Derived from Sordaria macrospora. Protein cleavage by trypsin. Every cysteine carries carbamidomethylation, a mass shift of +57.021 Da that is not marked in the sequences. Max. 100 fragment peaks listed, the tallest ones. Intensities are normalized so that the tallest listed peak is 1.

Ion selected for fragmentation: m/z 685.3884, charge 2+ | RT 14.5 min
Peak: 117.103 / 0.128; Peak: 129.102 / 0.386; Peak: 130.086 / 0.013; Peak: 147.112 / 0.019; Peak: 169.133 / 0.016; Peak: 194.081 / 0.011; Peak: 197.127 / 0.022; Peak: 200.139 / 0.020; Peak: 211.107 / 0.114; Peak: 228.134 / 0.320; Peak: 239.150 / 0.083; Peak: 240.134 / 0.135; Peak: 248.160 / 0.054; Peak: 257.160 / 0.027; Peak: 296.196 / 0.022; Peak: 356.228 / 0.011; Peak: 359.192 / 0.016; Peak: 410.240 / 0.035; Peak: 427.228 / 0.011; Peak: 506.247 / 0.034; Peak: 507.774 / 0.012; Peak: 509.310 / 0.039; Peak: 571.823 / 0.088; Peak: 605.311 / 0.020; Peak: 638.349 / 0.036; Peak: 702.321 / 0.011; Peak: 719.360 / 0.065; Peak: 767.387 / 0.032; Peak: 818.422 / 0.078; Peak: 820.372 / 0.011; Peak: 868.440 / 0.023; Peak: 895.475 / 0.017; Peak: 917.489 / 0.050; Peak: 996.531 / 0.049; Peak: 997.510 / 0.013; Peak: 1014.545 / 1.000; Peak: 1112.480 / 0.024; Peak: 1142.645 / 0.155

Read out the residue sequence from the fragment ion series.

The precursor ion at m/z 685.3884 carries charge 2+, so its neutral mass is 1368.762 Da.

y series, C-terminal residue first, counted from water plus a proton (19.018):
y1 147.112: +128.094 = K
y2 248.160: +101.048 = T
y4 506.247: +258.087 = tentatively E + E
y5 605.311: +99.064 = V
y6 719.360: +114.049 = N
y7 818.422: +99.062 = V
y8 917.489: +99.067 = V
y9 1014.545: +97.056 = P
y10 1142.645: +128.100 = K
How far from the last y ion to MH+? 227.12 = a gap, perhaps A + R, or L/I + N, or Q + V

b ladder, read from the N-terminal end, beginning with a proton (1.007):
b2 228.134: +227.127 = a gap, perhaps A + R, or L/I + N, or Q + V
b3 356.228: +128.094 = K

Partial sequence: (227.127 Da)KPVVNV(258.087 Da)TK.

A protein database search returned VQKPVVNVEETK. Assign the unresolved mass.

227.127: VQ, 227.127 by calculation
258.087: EE, 258.085 by calculation
Peptide mass: 1368.761 Da (calculated).

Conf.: 0.99
Peaks accounted for: 1014.545 y9, 129.102 y1-H2O, 228.134 b2, 1142.645 y10, 211.107 b2-NH3, 571.823 y10++, 818.422 y7, 719.360 y6, 248.160 y2, 917.489 y8, 996.531 y9-H2O, 509.310 int(PVVNV), 638.349 int(PVVNVE), 410.240 int(PVVN), 506.247 y4, 257.160 int(QK), 197.127 int(PV), 296.196 int(PVV), 605.311 y5, 200.139 a2, 147.112 y1, 359.192 y3-H2O, 169.133 int(PV-CO), 130.086 y1-NH3, 997.510 y9-NH3, 507.774 y9++, 702.321 y6-NH3, 356.228 b3